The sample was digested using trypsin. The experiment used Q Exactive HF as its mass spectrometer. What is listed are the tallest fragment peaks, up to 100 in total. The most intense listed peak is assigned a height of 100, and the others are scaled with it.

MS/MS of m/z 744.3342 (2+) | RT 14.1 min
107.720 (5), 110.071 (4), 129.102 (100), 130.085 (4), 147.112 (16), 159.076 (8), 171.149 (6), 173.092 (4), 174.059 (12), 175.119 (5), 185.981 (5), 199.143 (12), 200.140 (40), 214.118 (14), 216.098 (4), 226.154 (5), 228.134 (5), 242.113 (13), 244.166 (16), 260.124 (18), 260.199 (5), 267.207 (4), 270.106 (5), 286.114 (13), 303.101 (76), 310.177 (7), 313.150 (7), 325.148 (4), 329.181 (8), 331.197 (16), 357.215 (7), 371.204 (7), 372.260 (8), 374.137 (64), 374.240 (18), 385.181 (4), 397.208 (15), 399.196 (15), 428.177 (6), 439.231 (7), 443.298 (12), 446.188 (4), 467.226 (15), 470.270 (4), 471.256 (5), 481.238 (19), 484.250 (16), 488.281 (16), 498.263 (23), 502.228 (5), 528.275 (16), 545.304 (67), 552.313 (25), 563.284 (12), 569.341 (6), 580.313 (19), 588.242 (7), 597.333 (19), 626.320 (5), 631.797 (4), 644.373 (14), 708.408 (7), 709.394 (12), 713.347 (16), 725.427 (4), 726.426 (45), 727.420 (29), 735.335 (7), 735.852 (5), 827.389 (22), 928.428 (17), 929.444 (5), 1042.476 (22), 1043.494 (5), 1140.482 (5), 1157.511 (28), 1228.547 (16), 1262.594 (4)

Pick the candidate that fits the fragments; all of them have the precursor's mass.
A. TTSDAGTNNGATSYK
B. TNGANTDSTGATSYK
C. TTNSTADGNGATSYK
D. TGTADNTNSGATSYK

Answer: D (TGTADNTNSGATSYK). Matched b and y fragment ions: 5 for A, 6 for B, 6 for C and 14 for D.

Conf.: 99%
Interpreted peaks: {"129.102": "y1-H2O", "130.085": "y1-NH3", "147.112": "y1", "159.076": "b2", "216.098": "int SGA", "242.113": "b3-H2O", "260.124": "b3", "310.177": "y2", "313.150": "b4-H2O", "397.208": "y3", "428.177": "b5-H2O", "446.188": "b5", "498.263": "y4", "626.320": "y6", "713.347": "y7", "735.335": "precursor-H2O^2", "827.389": "y8", "928.428": "y9", "1042.476": "y10", "1140.482": "y11-NH3", "1157.511": "y11", "1228.547": "y12"}